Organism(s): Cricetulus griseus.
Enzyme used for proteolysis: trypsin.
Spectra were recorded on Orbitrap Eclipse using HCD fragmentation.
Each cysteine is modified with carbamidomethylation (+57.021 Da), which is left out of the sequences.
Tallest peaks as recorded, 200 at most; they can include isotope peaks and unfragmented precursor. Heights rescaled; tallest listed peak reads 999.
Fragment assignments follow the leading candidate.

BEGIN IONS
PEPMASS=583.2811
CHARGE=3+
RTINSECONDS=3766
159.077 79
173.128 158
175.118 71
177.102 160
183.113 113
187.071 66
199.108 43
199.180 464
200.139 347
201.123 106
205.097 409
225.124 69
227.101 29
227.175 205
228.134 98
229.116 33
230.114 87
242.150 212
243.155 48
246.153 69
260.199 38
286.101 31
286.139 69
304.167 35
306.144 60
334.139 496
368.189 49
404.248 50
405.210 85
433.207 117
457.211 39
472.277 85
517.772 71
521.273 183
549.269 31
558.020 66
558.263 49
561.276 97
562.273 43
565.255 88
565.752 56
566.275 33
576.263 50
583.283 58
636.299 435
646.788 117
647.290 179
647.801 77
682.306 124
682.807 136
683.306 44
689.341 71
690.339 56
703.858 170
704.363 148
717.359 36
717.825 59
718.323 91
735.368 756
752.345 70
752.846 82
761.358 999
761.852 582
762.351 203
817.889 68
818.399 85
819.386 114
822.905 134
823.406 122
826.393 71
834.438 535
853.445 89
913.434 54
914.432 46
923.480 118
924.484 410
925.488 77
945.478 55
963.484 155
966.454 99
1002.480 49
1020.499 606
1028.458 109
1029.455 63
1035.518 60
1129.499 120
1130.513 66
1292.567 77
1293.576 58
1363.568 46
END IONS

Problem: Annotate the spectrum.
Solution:
199.18  a2
227.18  b2
647.29  y10^2 iso1
682.81  y11^2 iso1
682.31  y11^2
1129.50  y9
646.79  y10^2
1028.46  y8
561.28  y4
718.32  y12^2 iso1
565.26  y9^2
752.85  y13-18^2 iso1
1292.57  y10
175.12  y1
826.39  y6
689.34  y5
752.35  y13-18^2
246.15  y2
817.89  y14^2
1029.46  y8 iso1
717.83  y12^2
583.28  p^3
1293.58  y10 iso1
690.34  y5 iso1
565.75  y9^2 iso1
913.43  y7
914.43  y7 iso1
683.31  y11^2 iso2
457.21  y7^2

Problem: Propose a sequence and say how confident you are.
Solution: LLSAAYTDSHQWEAR [99%]